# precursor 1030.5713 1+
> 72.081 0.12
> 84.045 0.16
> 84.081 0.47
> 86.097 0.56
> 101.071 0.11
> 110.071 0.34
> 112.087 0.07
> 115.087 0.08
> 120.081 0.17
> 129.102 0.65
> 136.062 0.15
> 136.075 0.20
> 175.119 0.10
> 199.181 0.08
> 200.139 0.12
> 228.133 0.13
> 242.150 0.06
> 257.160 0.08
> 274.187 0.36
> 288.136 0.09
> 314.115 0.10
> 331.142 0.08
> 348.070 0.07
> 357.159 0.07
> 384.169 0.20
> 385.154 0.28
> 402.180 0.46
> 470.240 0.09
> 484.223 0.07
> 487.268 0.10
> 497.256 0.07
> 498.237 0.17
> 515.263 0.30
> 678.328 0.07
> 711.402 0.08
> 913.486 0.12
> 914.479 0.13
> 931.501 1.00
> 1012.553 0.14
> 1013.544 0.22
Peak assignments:
m/z 274.187: y2 +RV
m/z 228.133: b2 +QV
m/z 331.142: b3 +C
m/z 402.180: b4 +A
m/z 515.263: b5 +I
m/z 913.486: b8 +IER
m/z 384.169: b4-18
m/z 385.154: b4-17
m/z 497.256: b5-18
m/z 498.237: b5-17
m/z 101.071: a1
m/z 200.139: a2
m/z 487.268: a5
m/z 1012.553: precursor-18
m/z 1013.544: precursor-17
m/z 288.136: int CAI
m/z 72.081: Imm-V
m/z 84.045: Imm-E-18
m/z 86.097: Imm-L/I
m/z 112.087: Imm-R-17
Proposed peptide: QVCAIIERV
Estimated confidence: 0.98
Theoretical neutral mass: 1029.5641 Da | Precursor error: -0.1 ppm | Share of listed intensity explained: 49% | Order not shown by the fragments: Q1-V2, I6-E7

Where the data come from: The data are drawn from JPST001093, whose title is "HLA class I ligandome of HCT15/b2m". Material from Homo sapiens was analysed. Peptides analyzed as is, no protease digest. Data acquired on Q Exactive.